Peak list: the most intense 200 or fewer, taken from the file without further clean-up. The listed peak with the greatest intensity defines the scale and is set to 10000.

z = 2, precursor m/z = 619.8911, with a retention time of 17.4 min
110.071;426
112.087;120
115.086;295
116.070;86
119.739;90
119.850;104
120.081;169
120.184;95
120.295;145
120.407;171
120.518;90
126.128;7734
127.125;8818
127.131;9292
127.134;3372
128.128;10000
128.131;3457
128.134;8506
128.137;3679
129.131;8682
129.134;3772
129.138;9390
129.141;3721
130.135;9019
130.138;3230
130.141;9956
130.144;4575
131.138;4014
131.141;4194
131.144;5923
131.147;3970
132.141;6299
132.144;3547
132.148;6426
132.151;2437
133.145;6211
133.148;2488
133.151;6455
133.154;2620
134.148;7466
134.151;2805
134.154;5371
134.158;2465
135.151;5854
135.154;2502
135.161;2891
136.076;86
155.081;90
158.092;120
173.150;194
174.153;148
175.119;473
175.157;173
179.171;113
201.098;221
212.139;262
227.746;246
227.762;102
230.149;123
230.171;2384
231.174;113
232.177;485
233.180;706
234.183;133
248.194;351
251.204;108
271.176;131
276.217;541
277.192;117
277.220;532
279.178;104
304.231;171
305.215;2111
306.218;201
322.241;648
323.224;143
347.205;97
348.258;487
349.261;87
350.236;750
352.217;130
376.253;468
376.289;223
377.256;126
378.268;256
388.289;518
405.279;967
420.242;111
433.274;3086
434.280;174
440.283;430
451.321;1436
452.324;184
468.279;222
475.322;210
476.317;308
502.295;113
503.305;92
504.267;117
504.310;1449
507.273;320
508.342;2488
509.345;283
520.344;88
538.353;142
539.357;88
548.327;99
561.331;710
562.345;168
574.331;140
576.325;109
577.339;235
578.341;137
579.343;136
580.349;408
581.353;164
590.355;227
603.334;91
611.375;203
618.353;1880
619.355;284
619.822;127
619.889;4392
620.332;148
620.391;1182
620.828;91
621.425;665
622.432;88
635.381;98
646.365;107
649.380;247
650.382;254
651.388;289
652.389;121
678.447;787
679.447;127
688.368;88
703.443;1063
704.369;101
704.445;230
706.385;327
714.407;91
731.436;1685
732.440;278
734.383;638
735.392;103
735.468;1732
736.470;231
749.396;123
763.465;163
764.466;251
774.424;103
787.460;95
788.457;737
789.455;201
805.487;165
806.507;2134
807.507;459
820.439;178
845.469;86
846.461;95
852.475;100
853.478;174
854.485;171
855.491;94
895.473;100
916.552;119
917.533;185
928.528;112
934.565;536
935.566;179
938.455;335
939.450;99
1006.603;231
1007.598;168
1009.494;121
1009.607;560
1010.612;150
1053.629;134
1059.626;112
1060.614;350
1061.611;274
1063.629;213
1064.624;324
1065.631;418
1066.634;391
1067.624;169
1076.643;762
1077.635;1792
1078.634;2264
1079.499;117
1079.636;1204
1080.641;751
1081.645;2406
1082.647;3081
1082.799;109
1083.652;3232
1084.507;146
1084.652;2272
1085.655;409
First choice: (+304.21)-QAGGIGK(+304.21)
Confidence in the match: high
PTMs: a TMTpro tag on the N-terminus and a TMTpro tag on K7
Elemental formula: C42[13C]14H97N11[15N]4O15
Calculated mass: 1237.7640 Da
Error: +3.0 ppm
Bond coverage: 5 of 6
Observed mass: 1237.768 Da
Fragment assignments: 128.128 = reporter ion | 130.141 = reporter ion | 129.138 = reporter ion | 127.131 = reporter ion | 130.135 = reporter ion | 127.125 = reporter ion | 129.131 = reporter ion | 128.134 = reporter ion | 126.128 = reporter ion | 134.148 = reporter ion | 133.151 = reporter ion | 132.148 = reporter ion | 132.141 = reporter ion | 133.145 = reporter ion | 131.144 = reporter ion | 135.151 = reporter ion | 134.154 = reporter ion | 130.144 = reporter ion | 619.889 = precursor²⁺ | 131.141 = reporter ion | 131.138 = reporter ion | 131.147 = reporter ion | 129.134 = reporter ion | 129.141 = reporter ion | 128.137 = reporter ion | 132.144 = reporter ion | 128.131 = reporter ion | 127.134 = reporter ion | 130.138 = reporter ion | 433.274 = b1 | 135.161 = reporter ion | 134.151 = reporter ion | 133.154 = reporter ion | 135.154 = reporter ion | 133.148 = reporter ion | 508.342 = y2 | 134.158 = reporter ion | 132.151 = reporter ion | 806.507 = y6 | 305.215 = whole tag | 735.468 = y5 | 731.436 = b5 | 504.310 = b2 | 451.321 = y1 | 620.391 = precursor²⁺ iso1 | 703.443 = a5 | 405.279 = a1 | 678.447 = y4 | 788.457 = b6 | 561.331 = b3 | 807.507 = y6 iso1 | 476.317 = a2 | 509.345 = y2 iso1 | 732.440 = b5 iso1 | 736.470 = y5 iso1 | 704.445 = a5 iso1 | 611.375 = precursor-NH3²⁺ | 306.218 = whole tag iso1 | 789.455 = b6 iso1 | 452.324 = y1 iso1 | 434.280 = b1 iso1 | 679.447 = y4 iso1 | 714.407 = b5-NH3

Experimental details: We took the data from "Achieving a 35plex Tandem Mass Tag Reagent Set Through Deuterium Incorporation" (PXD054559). The sample is from Homo sapiens. Sample details: material: cells. Peptides were produced with trypsin as the protease. Peptide fragmentation: HCD.